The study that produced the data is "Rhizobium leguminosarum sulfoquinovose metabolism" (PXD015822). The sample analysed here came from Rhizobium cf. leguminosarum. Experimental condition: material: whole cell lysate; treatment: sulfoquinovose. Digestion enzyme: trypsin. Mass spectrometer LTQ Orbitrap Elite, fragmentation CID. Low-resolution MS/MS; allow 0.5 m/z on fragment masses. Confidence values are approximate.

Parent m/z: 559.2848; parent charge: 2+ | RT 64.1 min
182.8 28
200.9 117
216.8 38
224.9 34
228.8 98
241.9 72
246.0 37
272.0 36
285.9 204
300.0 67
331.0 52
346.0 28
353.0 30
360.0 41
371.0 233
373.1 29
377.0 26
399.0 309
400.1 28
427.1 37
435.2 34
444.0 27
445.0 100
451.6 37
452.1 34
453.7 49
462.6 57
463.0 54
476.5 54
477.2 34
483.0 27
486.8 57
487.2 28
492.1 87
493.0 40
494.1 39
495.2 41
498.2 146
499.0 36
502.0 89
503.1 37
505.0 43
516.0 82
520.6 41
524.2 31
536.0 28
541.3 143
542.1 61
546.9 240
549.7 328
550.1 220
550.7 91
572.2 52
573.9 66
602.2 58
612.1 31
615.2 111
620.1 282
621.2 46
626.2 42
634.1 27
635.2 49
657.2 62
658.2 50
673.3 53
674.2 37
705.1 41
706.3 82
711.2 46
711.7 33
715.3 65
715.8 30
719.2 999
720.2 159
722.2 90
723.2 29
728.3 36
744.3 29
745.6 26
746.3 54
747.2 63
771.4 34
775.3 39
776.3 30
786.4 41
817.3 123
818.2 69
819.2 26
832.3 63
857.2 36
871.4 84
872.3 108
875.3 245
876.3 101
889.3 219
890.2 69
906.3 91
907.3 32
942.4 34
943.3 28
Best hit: DLGIVQDMAR [confident, 99%]
PTMs: none
Theoretical neutral mass: 1116.5597 Da
Mass error: -4.2 ppm
Matched intensity: 45%
Observed mass: 1116.555 Da
Stretches of unproven order: D1-L2, A9-R10
Peaks accounted for:
719.2  y6+
399.0  b4+
620.1  y5+
371.0  a4+
550.1  p-H2O++
889.3  y8+
285.9  b3+
720.2  y6+ M+1
498.2  b5+
200.9  a2+
872.3  b8+
445.0  y8++
228.8  b2+
492.1  y4+
871.4  y8-H2O+
890.2  y8+ M+1
832.3  y7+
621.2  y5+ M+1
626.2  b6+
246.0  y2+
499.0  b5+ M+1
400.1  b4+ M+1
377.0  y3+